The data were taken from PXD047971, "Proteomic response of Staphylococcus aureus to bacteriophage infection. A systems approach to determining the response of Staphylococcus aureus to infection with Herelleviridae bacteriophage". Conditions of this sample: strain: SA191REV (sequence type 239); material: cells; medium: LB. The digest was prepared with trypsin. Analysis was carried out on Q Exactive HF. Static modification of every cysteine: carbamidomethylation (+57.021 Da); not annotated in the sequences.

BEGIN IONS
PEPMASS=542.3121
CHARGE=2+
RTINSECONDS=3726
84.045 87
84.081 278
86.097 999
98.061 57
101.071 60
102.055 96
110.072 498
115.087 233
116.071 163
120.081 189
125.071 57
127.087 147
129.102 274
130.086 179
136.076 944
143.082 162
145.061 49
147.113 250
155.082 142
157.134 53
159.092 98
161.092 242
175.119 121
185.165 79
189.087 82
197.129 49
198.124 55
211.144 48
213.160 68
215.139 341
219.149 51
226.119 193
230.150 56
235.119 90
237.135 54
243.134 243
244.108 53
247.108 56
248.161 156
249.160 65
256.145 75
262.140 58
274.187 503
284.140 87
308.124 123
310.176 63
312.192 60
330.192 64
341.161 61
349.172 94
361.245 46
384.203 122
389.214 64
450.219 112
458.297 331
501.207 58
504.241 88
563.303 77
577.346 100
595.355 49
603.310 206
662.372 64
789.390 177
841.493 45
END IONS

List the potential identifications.
IEFVHPLTK
Est. probability: 99%

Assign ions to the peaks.
147.113 y1 | 248.161 y2 | 361.245 y3 | 458.297 y4 | 595.355 y5 | 841.493 y7 | 243.134 b2 | 129.102 y1-H2O | 130.086 y1-NH3 | 230.150 y2-H2O | 577.346 y5-H2O | 215.139 a2 | 312.192 PLT internal | 384.203 FVH internal | 84.045 imm E-H2O | 84.081 imm K-NH3 | 86.097 imm L/I | 102.055 imm E | 110.072 imm H | 120.081 imm F
Likely interfering peptide: SGYLVITSDK/2 at m/z 541.79, with 145.061 b2 | 262.140 y2 | 308.124 b3 | 349.172 y3 | 450.219 y4 | 563.303 y5 | 662.372 y6